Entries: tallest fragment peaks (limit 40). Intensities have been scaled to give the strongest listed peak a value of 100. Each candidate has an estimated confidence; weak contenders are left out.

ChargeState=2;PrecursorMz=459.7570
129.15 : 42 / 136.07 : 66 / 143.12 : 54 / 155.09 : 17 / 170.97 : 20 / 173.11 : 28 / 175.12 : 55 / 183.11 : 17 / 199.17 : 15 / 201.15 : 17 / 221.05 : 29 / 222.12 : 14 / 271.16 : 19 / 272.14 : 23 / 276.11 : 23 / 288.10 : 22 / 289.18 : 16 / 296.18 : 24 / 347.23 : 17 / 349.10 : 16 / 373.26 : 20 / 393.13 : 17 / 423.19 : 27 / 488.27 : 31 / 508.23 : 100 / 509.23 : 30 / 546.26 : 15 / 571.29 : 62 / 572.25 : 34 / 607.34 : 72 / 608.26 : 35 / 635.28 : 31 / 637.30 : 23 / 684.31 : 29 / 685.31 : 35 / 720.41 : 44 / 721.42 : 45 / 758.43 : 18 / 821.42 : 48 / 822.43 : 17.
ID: GLLM[+15.9949]DVVR 90%
Modifications: oxidation on M4
Molecular formula: C39H71N11O12S
Monoisotopic mass: 917.5004 Da
Bond coverage: 5 of 7
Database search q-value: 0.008
Species: Trichodesmium erythraeum
Neutral mass: 917.499 Da
Order taken from the database: G1-L2
Peaks accounted for:
y1	175.12
y3	373.26
y4	488.27
y5	635.28
b2	170.97
b5	546.26
a2	143.12

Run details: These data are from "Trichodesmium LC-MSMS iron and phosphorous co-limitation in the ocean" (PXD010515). Sample species: Trichodesmium erythraeum IMS101. Conditions of this sample: strain: IMS101. Proteins were subjected to digestion with trypsin. Data acquired on Orbitrap Fusion. Fragments were measured at unit resolution, so match them within 0.5 m/z.